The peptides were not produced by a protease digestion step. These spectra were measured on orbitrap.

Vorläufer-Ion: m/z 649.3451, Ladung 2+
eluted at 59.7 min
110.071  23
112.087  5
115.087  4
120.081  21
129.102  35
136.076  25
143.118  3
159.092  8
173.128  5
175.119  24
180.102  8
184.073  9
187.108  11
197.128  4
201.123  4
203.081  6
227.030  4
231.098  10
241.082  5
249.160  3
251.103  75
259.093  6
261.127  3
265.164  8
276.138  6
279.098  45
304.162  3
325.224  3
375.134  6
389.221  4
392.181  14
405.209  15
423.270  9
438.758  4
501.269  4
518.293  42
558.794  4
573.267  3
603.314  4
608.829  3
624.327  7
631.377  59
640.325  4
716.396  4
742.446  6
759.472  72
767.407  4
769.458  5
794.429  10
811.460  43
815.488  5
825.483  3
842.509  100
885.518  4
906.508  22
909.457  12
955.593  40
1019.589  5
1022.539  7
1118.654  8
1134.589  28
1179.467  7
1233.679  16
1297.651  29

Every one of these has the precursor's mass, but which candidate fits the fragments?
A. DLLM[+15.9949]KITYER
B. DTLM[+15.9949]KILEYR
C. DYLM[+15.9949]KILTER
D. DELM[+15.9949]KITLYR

C, DYLM[+15.9949]KILTER. Matching b and y ions: 2 for A, 1 for B, 10 for C and 1 for D.

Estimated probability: 99%
Fragment matches: {"imm. R-NH3": 112.09, "imm. Y": 136.08, "y1+": 175.12, "int TE": 231.10, "a2+": 251.10, "int LM[+15.9949]": 261.13, "int M[+15.9949]K": 276.14, "b2+": 279.10, "y2+": 304.16, "int LM[+15.9949]K": 389.22, "b3+": 392.18, "y3+": 405.21, "y4-NH3+": 501.27, "y4+": 518.29, "b5-CH4SO+": 603.31, "y5+": 631.38, "b6-CH4SO+": 716.40, "y6-NH3+": 742.45, "y6+": 759.47, "y7-CH4SO+": 842.51, "y7+": 906.51, "y8-CH4SO+": 955.59, "y8+": 1019.59, "y9-CH4SO+": 1118.65}